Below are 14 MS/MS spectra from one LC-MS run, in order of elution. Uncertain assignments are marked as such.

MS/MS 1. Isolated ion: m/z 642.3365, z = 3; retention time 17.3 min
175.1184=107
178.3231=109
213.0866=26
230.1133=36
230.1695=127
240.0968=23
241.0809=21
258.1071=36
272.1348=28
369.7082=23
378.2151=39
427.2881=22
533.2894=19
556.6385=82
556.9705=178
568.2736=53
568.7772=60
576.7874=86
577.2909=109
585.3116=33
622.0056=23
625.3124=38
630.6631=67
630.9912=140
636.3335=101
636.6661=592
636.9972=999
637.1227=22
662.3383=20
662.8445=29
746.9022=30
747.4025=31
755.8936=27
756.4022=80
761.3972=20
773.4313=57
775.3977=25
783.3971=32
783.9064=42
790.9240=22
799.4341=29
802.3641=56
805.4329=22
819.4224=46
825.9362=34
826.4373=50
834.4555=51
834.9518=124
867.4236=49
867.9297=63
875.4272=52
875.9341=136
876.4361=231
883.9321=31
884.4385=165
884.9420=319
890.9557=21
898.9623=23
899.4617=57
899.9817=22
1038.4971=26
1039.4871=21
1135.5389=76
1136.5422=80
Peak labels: {"175.1184": "y1 +R", "585.3116": "y5", "802.3641": "y7 +GC[Carbamidomethyl]", "576.7874": "y10 2+ +PPR", "834.4555": "y13 2+ +ASK[TMT6plex]", "556.6385": "y13 3+", "898.9623": "y14 2+ +E", "258.1071": "b2 +QE", "773.4313": "b5 +ASK[TMT6plex]", "783.3971": "b12 2+", "875.9341": "b14 2+ +AN", "272.1348": "y2-NH3", "568.2736": "y5-NH3", "1038.4971": "y9-NH3", "1135.5389": "y10-NH3", "746.9022": "y11-NH3 2+", "825.9362": "y13-NH3 2+", "240.0968": "b2-H2O", "241.0809": "b2-NH3", "756.4022": "b5-NH3", "378.2151": "b5-H2O 2+", "662.3383": "b10-NH3 2+", "867.4236": "b14-NH3 2+", "230.1133": "a2", "636.3335": "prec-H2O 3+", "636.6661": "prec-NH3 3+", "230.1695": "cleaved tag", "577.2909": "y10 2+ isotope", "636.9972": "prec-NH3 3+ isotope", "662.8445": "b10-NH3 2+ isotope", "747.4025": "y11-NH3 2+ isotope", "826.4373": "y13-NH3 2+ isotope", "867.9297": "b14-NH3 2+ isotope", "876.4361": "b14 2+ isotope", "1136.5422": "y10-NH3 isotope"}
Sequences that fit:
1) QEASK[TMT6plex]PPRGC[Carbamidomethyl]PQANR (99%)
Explained intensity: 67% | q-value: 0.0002 | Source protein: Mitotic interactor and substrate of PLK1 (MISP, Q8IVT2)

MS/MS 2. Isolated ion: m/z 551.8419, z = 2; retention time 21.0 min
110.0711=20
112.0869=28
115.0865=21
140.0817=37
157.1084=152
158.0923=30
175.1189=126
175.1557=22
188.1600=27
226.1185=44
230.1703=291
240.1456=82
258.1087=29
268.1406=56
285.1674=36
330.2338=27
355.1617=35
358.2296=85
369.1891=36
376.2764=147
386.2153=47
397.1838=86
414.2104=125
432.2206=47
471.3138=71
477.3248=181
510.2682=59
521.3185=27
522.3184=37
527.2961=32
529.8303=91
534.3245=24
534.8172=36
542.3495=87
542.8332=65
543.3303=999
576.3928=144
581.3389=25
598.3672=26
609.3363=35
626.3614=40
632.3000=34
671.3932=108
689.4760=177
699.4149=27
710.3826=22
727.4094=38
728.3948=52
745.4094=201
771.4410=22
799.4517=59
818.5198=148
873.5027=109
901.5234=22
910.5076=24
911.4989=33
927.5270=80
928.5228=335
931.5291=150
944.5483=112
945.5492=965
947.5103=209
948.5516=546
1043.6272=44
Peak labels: {"376.2764": "y1 +K[TMT6plex]", "477.3248": "y2 +T", "576.3928": "y3 +V", "689.4760": "y4 +L", "818.5198": "y5 +E", "285.1674": "b2 +RQ", "414.2104": "b3 +E", "527.2961": "b4 +L", "626.3614": "b5 +V", "727.4094": "b6 +T", "268.1406": "b2-NH3", "397.1838": "b3-NH3", "510.2682": "b4-NH3", "609.3363": "b5-NH3", "710.3826": "b6-NH3", "386.2153": "a3", "598.3672": "a5", "699.4149": "a6", "542.8332": "prec-H2O 2+", "543.3303": "prec-NH3 2+", "112.0869": "Imm-R-NH3", "230.1703": "cleaved tag"}
Sequences that fit:
1) RQELVTK[TMT6plex] (98%)
Explained intensity: 39% | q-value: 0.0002 | Source protein: Dolichyl-diphosphooligosaccharide--protein glycosyltransferase subunit 1 (RPN1, P04843)

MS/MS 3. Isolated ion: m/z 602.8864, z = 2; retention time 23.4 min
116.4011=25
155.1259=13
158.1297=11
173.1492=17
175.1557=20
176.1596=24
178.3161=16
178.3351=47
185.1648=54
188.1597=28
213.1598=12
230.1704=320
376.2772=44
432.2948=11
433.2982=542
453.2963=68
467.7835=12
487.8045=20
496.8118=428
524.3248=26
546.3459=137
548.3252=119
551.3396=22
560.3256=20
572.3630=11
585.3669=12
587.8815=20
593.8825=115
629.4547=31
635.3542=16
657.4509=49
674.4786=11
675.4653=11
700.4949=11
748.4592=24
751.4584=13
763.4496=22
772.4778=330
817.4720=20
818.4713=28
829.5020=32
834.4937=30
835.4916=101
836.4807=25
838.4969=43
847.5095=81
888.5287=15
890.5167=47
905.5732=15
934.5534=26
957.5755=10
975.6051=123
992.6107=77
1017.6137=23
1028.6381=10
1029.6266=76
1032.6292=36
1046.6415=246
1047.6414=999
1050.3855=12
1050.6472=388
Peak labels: {"376.2772": "y1 +K[TMT6plex]", "433.2982": "y2 +G", "548.3252": "y3 +D", "453.2963": "y4 2+ +K[TMT6plex]", "992.6107": "y5 +S", "496.8118": "y5 2+", "546.3459": "y6 2+ +V", "213.1598": "b2 +LV", "657.4509": "b4 +SK[TMT6plex]", "772.4778": "b5 +D", "829.5020": "b6 +G", "487.8045": "y5-H2O 2+", "185.1648": "a2", "629.4547": "a4", "593.8825": "prec-H2O 2+", "560.3256": "int SK[TMT6plex]D", "230.1704": "cleaved tag"}
Sequences that fit:
1) LVSK[TMT6plex]DGK[TMT6plex] (99%)
Explained intensity: 46% | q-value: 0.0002 | Source protein: Nucleolin (NCL, P19338)

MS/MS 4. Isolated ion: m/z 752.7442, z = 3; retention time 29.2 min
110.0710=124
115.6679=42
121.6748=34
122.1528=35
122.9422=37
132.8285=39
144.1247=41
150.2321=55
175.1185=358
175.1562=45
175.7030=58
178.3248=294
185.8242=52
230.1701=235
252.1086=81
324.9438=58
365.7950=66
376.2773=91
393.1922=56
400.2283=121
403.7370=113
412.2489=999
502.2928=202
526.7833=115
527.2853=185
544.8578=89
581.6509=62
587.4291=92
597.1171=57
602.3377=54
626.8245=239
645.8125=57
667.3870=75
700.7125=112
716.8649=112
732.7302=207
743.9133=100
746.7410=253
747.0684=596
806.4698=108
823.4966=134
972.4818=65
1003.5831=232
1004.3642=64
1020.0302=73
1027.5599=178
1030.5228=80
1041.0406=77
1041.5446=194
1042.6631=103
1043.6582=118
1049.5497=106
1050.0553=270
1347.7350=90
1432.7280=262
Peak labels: {"175.1185": "y1 +R", "400.2283": "y3 +PQ", "823.4966": "y7", "412.2489": "y7 2+", "526.7833": "y10 2+ +GGD", "626.8245": "y12 2+ +AE", "587.4291": "b1 +[TMT6plex]-K[TMT6plex]", "1003.5831": "b5", "502.2928": "b5 2+", "602.3377": "b7 2+ +AE", "1432.7280": "b10 +GGD", "716.8649": "b10 2+", "1041.0406": "b16 2+", "806.4698": "y7-NH3", "403.7370": "y7-NH3 2+", "746.7410": "prec-NH3 3+", "230.1701": "cleaved tag", "527.2853": "y10 2+ isotope", "1041.5446": "b16 2+ isotope"}
Sequences that fit:
1) [TMT6plex]-K[TMT6plex]ATEDAEGGDGPRLPQR picked at isotope +1 (75%)

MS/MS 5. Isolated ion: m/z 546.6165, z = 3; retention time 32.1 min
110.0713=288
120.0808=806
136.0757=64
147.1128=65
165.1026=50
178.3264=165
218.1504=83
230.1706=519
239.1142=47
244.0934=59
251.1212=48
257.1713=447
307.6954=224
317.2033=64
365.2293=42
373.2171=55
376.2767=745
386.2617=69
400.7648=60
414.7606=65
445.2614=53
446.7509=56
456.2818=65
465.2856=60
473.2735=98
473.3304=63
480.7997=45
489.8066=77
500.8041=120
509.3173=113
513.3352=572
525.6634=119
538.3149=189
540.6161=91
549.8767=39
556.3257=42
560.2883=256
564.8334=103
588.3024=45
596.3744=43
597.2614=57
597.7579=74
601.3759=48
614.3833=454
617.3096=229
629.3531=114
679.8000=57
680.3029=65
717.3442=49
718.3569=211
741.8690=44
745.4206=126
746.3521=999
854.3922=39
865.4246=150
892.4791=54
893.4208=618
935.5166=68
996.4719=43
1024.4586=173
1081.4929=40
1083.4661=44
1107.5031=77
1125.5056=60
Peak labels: {"376.2767": "y1 +K[TMT6plex]", "513.3352": "y2 +H", "257.1713": "y2 2+", "614.3833": "y3 +T", "307.6954": "y3 2+", "745.4206": "y4 +M", "373.2171": "y4 2+", "446.7509": "y5 2+ +F", "317.2033": "b1 +[TMT6plex]-S", "445.2614": "b2 +Q", "560.2883": "b3 +N[Deamidated]", "617.3096": "b4 +G", "746.3521": "b5 +E", "893.4208": "b6 +F", "1024.4586": "b7 +M", "1125.5056": "b8 +T", "596.3744": "y3-H2O", "1107.5031": "b8-H2O", "718.3569": "a5", "865.4246": "a6", "996.4719": "a7", "540.6161": "prec-H2O 3+", "239.1142": "int TH", "244.0934": "int QN[Deamidated]", "110.0713": "Imm-H", "120.0808": "Imm-F", "230.1706": "cleaved tag"}
Sequences that fit:
1) [TMT6plex]-SQN[Deamidated]GEFMTHK[TMT6plex] (99%)
Explained intensity: 74% | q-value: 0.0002 | Source protein: Caldesmon (CALD1, Q05682)

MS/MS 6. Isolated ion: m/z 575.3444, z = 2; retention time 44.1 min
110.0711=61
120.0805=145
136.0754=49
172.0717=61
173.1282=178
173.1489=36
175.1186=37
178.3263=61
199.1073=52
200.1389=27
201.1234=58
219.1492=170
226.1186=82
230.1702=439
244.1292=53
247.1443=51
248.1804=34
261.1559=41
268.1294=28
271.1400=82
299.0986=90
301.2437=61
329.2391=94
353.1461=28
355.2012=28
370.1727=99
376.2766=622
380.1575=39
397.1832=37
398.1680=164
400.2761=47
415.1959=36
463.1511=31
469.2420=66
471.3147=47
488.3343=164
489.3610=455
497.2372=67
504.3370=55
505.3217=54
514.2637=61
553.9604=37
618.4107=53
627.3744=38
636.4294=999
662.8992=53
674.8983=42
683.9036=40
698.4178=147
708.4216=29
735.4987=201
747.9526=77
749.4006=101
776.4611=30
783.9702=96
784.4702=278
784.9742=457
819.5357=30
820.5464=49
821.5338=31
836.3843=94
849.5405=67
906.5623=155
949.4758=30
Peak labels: {"376.2766": "y1 +K[TMT6plex]", "489.3610": "y2 +I", "636.4294": "y3 +F", "735.4987": "y4 +V", "849.5405": "y5 +N", "906.5623": "y6 +G", "244.1292": "b3 +SGV", "415.1959": "b5 +GN", "514.2637": "b6 +V", "226.1186": "b3-H2O", "397.1832": "b5-H2O", "398.1680": "b5-NH3", "497.2372": "b6-NH3", "172.0717": "int GN", "219.1492": "int VF-CO", "247.1443": "int VF", "271.1400": "int VGN", "120.0805": "Imm-F", "230.1702": "cleaved tag"}
Sequences that fit:
1) SGVGNVFIK[TMT6plex] (99%)
Explained intensity: 55% | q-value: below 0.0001

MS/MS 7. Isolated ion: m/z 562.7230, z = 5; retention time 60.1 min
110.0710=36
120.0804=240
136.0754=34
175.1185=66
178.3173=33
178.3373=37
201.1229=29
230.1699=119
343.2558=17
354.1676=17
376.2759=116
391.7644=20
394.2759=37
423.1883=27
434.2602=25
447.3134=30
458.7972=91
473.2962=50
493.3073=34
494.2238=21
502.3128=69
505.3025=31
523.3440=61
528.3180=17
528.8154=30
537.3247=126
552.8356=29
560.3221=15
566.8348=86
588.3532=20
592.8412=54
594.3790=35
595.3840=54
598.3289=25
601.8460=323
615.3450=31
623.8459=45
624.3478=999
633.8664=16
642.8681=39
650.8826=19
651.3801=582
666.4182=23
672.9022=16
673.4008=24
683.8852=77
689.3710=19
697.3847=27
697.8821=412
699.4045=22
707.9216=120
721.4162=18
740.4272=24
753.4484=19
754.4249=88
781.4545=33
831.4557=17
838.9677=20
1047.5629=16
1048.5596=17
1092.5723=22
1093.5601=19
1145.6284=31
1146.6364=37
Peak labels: {"175.1185": "y1 +R", "391.7644": "y4 2+ +K[TMT6plex]HL", "473.2962": "y5 2+ +Y", "537.3247": "y6 2+ +Q", "601.8460": "y7 2+ +E", "651.3801": "y8 2+ +V", "707.9216": "y9 2+ +I", "781.4545": "y10 2+ +F", "838.9677": "y11 2+ +D", "343.2558": "b1 +[TMT6plex]-I", "394.2759": "b3 2+ +SK[TMT6plex]", "458.7972": "b4 2+ +E", "502.3128": "b5 2+ +S", "566.8348": "b6 2+ +E", "624.3478": "b7 2+ +D", "697.8821": "b8 2+ +F", "754.4249": "b9 2+ +I", "528.8154": "y6-NH3 2+", "592.8412": "y7-H2O 2+", "642.8681": "y8-NH3 2+", "699.4045": "y9-NH3 2+", "493.3073": "b5-H2O 2+", "615.3450": "b7-H2O 2+", "689.3710": "b8-NH3 2+", "110.0710": "Imm-H", "120.0804": "Imm-F", "136.0754": "Imm-Y", "230.1699": "cleaved tag"}
Sequences that fit:
1) [TMT6plex]-ISK[TMT6plex]ESEDFIVEQYK[TMT6plex]HLR picked at isotope +1 (99%)
Explained intensity: 78% | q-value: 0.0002 | Source protein: DNA replication licensing factor MCM6 (MCM6, Q14566)

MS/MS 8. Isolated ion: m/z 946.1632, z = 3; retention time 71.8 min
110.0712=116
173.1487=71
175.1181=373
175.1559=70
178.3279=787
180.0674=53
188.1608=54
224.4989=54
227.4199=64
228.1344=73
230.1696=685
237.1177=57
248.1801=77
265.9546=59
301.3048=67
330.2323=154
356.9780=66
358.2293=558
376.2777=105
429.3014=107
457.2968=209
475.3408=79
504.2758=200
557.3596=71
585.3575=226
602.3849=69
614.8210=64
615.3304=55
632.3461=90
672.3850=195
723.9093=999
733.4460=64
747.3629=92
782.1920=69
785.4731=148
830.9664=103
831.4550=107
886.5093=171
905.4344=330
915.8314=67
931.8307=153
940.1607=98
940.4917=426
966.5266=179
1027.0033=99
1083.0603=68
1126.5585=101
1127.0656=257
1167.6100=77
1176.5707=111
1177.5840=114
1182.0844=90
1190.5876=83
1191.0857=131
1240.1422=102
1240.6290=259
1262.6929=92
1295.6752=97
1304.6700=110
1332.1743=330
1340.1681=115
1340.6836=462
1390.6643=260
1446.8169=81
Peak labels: no ion series assigned
Sequences that fit: no reliable match

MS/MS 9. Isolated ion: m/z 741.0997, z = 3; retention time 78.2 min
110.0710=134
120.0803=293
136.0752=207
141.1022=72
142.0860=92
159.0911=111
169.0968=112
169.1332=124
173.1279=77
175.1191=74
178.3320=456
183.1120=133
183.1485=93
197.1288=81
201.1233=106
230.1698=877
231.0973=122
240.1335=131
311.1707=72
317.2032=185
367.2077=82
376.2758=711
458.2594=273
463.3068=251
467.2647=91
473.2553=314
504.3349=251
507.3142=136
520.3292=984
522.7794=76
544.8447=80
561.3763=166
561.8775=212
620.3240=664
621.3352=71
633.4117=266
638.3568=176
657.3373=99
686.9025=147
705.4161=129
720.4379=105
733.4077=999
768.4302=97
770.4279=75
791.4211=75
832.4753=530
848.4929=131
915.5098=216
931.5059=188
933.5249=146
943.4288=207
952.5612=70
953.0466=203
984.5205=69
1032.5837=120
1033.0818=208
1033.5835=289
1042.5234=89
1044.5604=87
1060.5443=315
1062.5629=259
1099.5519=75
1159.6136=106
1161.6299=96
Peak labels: {"376.2758": "y1 +K[TMT6plex]", "504.3349": "y3 +GA", "561.3763": "y6 2+ +LFK[TMT6plex]", "952.5612": "y13 2+", "317.2032": "b1 +[TMT6plex]-S", "657.3373": "b4 +PNE", "770.4279": "b5 +L", "984.5205": "b7 +VD", "1099.5519": "b8 +D", "120.0803": "Imm-F", "230.1698": "cleaved tag", "561.8775": "y6 2+ isotope"}
Sequences that fit:
1) [TMT6plex]-SPNELVDDLFK[TMT6plex]GAK[TMT6plex] picked at isotope +1 (80%)

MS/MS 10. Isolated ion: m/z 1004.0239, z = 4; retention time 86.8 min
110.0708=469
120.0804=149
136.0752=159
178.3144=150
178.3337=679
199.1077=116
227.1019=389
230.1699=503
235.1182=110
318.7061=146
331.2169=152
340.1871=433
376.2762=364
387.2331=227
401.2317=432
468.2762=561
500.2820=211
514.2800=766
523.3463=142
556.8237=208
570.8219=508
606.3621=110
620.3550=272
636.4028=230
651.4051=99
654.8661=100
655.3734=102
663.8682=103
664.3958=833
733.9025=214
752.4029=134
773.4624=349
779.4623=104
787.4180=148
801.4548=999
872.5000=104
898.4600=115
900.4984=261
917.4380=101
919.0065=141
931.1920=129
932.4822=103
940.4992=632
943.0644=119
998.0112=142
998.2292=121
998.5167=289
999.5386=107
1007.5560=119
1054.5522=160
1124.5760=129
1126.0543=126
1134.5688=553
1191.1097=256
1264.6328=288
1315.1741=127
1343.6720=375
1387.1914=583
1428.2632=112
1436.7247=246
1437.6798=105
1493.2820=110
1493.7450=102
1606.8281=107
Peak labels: {"376.2762": "y1 +K[TMT6plex]", "523.3463": "y2 +F", "651.4051": "y3 +Q", "779.4623": "y4 +Q", "940.4992": "y13 2+", "998.0112": "y14 2+ +D", "1054.5522": "y15 2+ +L", "1134.5688": "y16 2+ +C[Carbamidomethyl]", "1191.1097": "y17 2+ +L", "1264.6328": "y18 2+ +F", "1315.1741": "y19 2+ +T", "1343.6720": "y20 2+ +G", "1387.1914": "y21 2+ +S", "1436.7247": "y22 2+ +V", "1493.2820": "y23 2+ +L", "331.2169": "b1 +[TMT6plex]-T", "468.2762": "b2 +H", "664.3958": "b4 +PV", "801.4548": "b5 +H", "401.2317": "b5 2+", "514.2800": "b7 2+ +PE", "570.8219": "b8 2+ +L", "620.3550": "b9 2+ +V", "663.8682": "b10 2+ +S", "1126.0543": "y16-NH3 2+", "654.8661": "b10-H2O 2+", "733.9025": "b12-H2O 2+", "636.4028": "a4", "773.4624": "a5", "199.1077": "int PE-CO", "227.1019": "int PE", "235.1182": "int HP", "340.1871": "int PEL", "110.0708": "Imm-H", "120.0804": "Imm-F", "230.1699": "cleaved tag", "655.3734": "b10-H2O 2+ isotope", "998.5167": "y14 2+ isotope"}
Sequences that fit:
1) [TMT6plex]-THPVHPELVSGTFLC[Carbamidomethyl]LDC[Carbamidomethyl]QTVIRDVEQQFK[TMT6plex] picked at isotope +1 (99%)
Explained intensity: 75% | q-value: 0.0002 | Source protein: DNA replication licensing factor MCM6 (MCM6, Q14566)

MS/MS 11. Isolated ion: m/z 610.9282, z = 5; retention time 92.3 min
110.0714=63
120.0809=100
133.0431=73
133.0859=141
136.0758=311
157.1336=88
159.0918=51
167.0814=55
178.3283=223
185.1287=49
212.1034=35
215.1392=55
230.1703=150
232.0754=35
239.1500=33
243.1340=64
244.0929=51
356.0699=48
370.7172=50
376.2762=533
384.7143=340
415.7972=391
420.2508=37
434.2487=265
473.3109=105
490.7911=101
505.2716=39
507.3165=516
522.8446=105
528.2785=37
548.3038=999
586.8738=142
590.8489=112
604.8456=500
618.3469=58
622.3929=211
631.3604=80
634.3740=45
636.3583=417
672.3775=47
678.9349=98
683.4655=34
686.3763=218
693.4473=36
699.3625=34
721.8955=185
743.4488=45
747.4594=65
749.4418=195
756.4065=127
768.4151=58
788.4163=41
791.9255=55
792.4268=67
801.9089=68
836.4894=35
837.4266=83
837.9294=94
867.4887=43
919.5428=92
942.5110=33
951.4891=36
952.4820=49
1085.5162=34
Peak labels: {"376.2762": "y1 +K[TMT6plex]", "507.3165": "y2 +M", "636.3583": "y3 +E", "749.4418": "y4 +L", "919.5428": "y6 +GL", "631.3604": "b5", "768.4151": "b6 +H", "384.7143": "b6 2+", "867.4887": "b7 +V", "434.2487": "b7 2+", "490.7911": "b8 2+ +I", "548.3038": "b9 2+ +D", "604.8456": "b10 2+ +I", "686.3763": "b11 2+ +Y", "721.8955": "b12 2+ +A", "801.9089": "b13 2+ +C[Carbamidomethyl]", "837.4266": "b14 2+ +A", "951.4891": "b16 2+ +LD", "618.3469": "y3-H2O", "157.1336": "int AL-CO", "185.1287": "int AL", "215.1392": "int LE-CO", "232.0754": "int AC[Carbamidomethyl]", "243.1340": "int LE", "244.0929": "int DQ", "110.0714": "Imm-H", "133.0431": "Imm-C(cam)", "136.0758": "Imm-Y", "230.1703": "cleaved tag", "837.9294": "b14 2+ isotope"}
Sequences that fit:
1) [TMT6plex]-AATTGHVIDIYAC[Carbamidomethyl]ALDQTGLLEMK[TMT6plex] picked at isotope +1 (99%)
Explained intensity: 68% | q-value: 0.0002 | Source protein: Protein transport protein Sec23A (SEC23A, Q15436)

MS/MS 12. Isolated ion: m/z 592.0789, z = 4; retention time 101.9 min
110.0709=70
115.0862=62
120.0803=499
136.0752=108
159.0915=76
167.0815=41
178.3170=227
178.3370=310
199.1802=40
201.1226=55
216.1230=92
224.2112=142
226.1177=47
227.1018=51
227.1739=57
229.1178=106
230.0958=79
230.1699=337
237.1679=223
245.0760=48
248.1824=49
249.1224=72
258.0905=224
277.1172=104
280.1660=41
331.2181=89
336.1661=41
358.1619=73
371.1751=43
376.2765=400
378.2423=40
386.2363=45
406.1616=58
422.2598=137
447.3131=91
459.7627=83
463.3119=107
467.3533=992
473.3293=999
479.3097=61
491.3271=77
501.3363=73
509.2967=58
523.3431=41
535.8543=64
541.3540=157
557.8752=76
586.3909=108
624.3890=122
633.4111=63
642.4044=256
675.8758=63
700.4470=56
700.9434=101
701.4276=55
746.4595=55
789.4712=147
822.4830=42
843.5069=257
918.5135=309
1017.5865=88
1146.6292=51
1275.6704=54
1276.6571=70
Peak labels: {"376.2765": "y1 +K[TMT6plex]", "473.3293": "y2 +P", "237.1679": "y2 2+", "843.5069": "y5 +PC[Carbamidomethyl]I", "331.2181": "b1 +[TMT6plex]-T", "541.3540": "b3 +PI", "642.4044": "b4 +T", "789.4712": "b5 +F", "918.5135": "b6 +E", "1017.5865": "b7 +V", "1146.6292": "b8 +E", "1275.6704": "b9 +E", "523.3431": "b3-H2O", "624.3890": "b4-H2O", "201.1226": "int EV-CO", "229.1178": "int EV", "230.0958": "int PC[Carbamidomethyl]-CO", "249.1224": "int TF", "258.0905": "int PC[Carbamidomethyl]", "277.1172": "int FE", "358.1619": "int EVE", "371.1751": "int PC[Carbamidomethyl]I", "406.1616": "int EEF", "120.0803": "Imm-F", "230.1699": "cleaved tag"}
Sequences that fit:
1) [TMT6plex]-TPITFEVEEFVPC[Carbamidomethyl]IPK[TMT6plex] picked at isotope +1 (99%)
Explained intensity: 55% | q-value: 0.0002 | Source protein: Dedicator of cytokinesis protein 9 (DOCK9, Q9BZ29)

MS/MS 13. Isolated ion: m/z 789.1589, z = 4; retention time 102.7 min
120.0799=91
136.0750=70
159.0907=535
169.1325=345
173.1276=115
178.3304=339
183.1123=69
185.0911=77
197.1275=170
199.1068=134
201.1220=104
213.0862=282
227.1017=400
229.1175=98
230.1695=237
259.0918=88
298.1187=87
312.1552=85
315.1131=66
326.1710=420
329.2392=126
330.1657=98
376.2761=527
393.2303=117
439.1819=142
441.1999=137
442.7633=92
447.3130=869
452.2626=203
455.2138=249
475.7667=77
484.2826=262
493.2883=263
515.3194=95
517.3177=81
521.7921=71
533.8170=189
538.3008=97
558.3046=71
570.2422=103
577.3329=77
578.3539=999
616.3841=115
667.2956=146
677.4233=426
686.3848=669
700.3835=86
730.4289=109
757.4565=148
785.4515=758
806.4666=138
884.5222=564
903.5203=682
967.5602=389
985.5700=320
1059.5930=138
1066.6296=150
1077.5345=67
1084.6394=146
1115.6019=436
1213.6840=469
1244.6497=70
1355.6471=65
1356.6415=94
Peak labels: {"538.3008": "y4", "1355.6471": "y12", "517.3177": "b3 +[TMT6plex]-SLS", "616.3841": "b4 +V", "730.4289": "b5 +N", "1059.5930": "b8 +TLD", "136.0750": "Imm-Y", "230.1695": "cleaved tag", "1356.6415": "y12 isotope"}
Sequences that fit:
1) [TMT6plex]-SLSVNTLDVLGPC[Carbamidomethyl]LVC[Carbamidomethyl]GTDAEAIYVTR picked at isotope +1 (40%)

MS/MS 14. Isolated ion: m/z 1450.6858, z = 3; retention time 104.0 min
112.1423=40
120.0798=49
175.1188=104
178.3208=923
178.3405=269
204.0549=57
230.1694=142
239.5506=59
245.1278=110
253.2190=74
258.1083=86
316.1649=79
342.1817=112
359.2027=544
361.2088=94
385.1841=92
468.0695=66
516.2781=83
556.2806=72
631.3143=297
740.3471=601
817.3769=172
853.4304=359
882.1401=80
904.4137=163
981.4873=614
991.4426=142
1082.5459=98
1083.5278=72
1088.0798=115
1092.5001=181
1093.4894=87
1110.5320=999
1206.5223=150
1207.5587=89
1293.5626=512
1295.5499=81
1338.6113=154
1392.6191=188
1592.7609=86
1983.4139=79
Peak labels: {"175.1188": "y1 +R", "359.2027": "y3 +PS", "631.3143": "y6 +GSQ", "316.1649": "y6 2+", "817.3769": "y8 +GE", "904.4137": "y9 +S", "991.4426": "y10 +S", "1092.5001": "y11 +T", "1206.5223": "y12 +N", "1293.5626": "y13 +S", "1392.6191": "y14 +V", "1592.7609": "y16 +SL", "361.2088": "b1 +[TMT6plex]-M", "740.3471": "b4 +YTD", "853.4304": "b5 +I", "981.4873": "b6 +Q", "1110.5320": "b7 +E", "1338.6113": "b9 +PM", "556.2806": "y5-H2O", "245.1278": "int PF", "258.1083": "int QE", "342.1817": "int PML", "516.2781": "int PFASL", "120.0798": "Imm-F", "230.1694": "cleaved tag"}
Sequences that fit:
1) [TMT6plex]-MYTDIQEPMLSAAQEQFGGNPFASLVSNTSSGEGSQPSR picked at isotope +2 (90%)
Explained intensity: 73% | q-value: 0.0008 | Source protein: Ubiquilin-1 (UBQLN1, Q9UMX0)

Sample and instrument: Derived from Homo sapiens. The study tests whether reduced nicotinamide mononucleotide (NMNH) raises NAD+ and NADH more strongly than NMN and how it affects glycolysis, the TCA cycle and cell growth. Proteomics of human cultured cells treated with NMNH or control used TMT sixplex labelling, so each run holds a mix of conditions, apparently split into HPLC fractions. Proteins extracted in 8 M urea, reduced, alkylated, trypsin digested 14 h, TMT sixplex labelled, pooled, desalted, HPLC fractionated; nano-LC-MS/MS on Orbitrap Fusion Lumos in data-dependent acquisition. The sample: material: cultured cells. Digestion of the proteins employed trypsin. These are HCD spectra acquired on Orbitrap Fusion Lumos.